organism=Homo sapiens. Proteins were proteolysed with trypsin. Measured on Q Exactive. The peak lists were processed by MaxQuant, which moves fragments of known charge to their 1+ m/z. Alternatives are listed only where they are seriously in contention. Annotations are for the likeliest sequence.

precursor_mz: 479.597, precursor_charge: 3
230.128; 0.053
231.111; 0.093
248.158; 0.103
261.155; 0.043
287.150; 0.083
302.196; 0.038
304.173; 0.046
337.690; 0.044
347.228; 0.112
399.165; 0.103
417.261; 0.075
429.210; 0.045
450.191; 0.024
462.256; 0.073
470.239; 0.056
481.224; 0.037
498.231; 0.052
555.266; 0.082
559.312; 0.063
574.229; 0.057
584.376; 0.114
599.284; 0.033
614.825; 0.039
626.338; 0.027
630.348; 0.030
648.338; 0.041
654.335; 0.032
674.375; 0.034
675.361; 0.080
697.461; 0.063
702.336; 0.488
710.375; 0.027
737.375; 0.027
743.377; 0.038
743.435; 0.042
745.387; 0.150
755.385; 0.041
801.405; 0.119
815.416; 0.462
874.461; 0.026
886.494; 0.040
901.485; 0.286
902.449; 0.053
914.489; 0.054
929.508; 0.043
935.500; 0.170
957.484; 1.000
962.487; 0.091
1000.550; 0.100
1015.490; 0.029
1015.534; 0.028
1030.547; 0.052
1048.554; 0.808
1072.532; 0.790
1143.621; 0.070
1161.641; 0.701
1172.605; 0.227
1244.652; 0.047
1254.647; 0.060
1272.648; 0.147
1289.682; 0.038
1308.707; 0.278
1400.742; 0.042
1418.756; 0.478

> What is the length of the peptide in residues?
Peptide length = 11 residues.

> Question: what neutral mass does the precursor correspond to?
Neutral mass = 3 × (m/z − 1.00728) = 1435.769 Da.

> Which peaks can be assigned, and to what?
y2 = 248.158, y3 = 347.228, y4 = 462.256, y5 = 648.338, y6 = 745.387, y7 = 901.485, y8 = 1048.554, y9 = 1161.641, y10 = 1308.707, y8-H2O = 1030.547, y9-H2O = 1143.621, b5-H2O = 674.375, b5-NH3 = 675.361, b5-H2O^2 = 337.690, b8-H2O = 1072.532, b10-H2O = 1272.648, internal-PWD = 399.165, internal-LFR = 417.261, internal-PWDV = 498.231, internal-RPWD = 555.266, internal-PWDVT = 599.284

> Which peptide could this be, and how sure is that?
1. QFLFRPWDVTK (99%)

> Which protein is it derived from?
Ubiquitin-like modifier-activating enzyme 1 (UBA1, P22314), residues 516 to 526.

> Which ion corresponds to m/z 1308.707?
Assignment for m/z 1308.707: y10, i.e. the last 10 residues (FLFRPWDVTK), charge 1+.

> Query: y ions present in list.
y2, y3, y4, y5, y6, y7, y8, y9 and y10.